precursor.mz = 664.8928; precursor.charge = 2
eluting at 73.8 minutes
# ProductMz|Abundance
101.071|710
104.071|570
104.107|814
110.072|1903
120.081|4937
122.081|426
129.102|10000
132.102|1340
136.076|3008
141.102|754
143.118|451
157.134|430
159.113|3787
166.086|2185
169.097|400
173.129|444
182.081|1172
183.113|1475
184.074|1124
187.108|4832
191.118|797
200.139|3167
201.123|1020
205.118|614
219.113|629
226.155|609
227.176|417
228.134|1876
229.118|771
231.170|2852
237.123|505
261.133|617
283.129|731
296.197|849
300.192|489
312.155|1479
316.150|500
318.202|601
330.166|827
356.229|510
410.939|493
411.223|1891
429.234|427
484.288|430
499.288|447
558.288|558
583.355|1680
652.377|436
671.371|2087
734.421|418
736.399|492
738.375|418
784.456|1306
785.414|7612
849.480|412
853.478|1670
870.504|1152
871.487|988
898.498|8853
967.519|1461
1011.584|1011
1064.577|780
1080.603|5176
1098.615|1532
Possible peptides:
* NIKQVSDLISVL (99%)
Formula: C59H105N15O19
Bonds covered: 9 of 11
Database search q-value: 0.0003
Species: Homo sapiens
Assignments: 898.498 b8; 785.414 b7; 1080.603 b10-18; 200.139 a2; 231.170 y2; 228.134 b2; 583.355 b5; 1098.615 b10; 132.102 y1; 870.504 a8; 1011.584 b9; 101.071 immonium Q; 318.202 y3; 356.229 b3; 316.150 internal SDL; 300.192 y3-18; 652.377 b6-18; 484.288 b4; 429.234 internal SDLI

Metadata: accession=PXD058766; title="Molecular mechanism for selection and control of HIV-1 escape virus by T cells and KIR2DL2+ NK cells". The study's record names Homo sapiens and Human immunodeficiency virus 1. Recorded for this sample: strain: CD4.221-C*12:02; material: B lymphoblastoid cells; treatment: HIV-1 NL4-3 PolV472A infection; genotype: virus Pol V472A mutant; time: 3 days post infection; extract: HLA class I peptides (W6/32 immunoprecipitation); fraction: even fraction pool. The experiment did not involve protease digestion of the sample. Instrument for these spectra: Q Exactive HF.